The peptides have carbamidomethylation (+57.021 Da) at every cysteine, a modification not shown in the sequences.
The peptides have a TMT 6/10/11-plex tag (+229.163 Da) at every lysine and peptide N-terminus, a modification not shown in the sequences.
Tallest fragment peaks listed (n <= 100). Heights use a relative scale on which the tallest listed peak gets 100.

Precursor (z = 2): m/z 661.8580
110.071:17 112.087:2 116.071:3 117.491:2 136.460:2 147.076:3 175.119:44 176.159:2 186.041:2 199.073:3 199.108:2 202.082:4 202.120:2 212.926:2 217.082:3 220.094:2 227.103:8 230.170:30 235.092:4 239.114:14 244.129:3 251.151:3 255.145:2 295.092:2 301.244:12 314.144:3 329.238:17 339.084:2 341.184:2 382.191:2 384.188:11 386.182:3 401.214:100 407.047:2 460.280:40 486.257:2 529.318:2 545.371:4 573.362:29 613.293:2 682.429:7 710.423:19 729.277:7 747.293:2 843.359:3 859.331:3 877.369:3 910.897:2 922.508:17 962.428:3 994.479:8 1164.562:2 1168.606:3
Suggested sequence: VMIHPDPER
Match confidence: secure, 98%
PTMs: only the fixed ones
Chemical formula: C55[13C]4H96N15[15N]O16S
Error: -0.1 ppm
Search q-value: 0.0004
Protein's organism: Homo sapiens
Order taken from the database: P5-D6, P7-E8
Marked peaks: [(110.071, "imm H"), (112.087, "imm R-NH3"), (175.119, "y1"), (199.108, "int(PE-CO)"), (227.103, "int(PE)"), (230.170, "cleaved tag"), (251.151, "int(IH)"), (301.244, "a1"), (329.238, "b1"), (382.191, "int(MIH)"), (384.188, "y3-NH3"), (401.214, "y3"), (460.280, "b2"), (545.371, "a3"), (573.362, "b3"), (613.293, "y5"), (682.429, "a4"), (710.423, "b4"), (922.508, "b6"), (994.479, "y8")]

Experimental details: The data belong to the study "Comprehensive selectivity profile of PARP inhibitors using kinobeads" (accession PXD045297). Sample origin: Homo sapiens. Recorded for this sample: material: lysate mix of HEK293, K-562, HepG2 cells and placenta; method: kinobeads pull-down, TMT labelled. Protein digestion was performed with trypsin.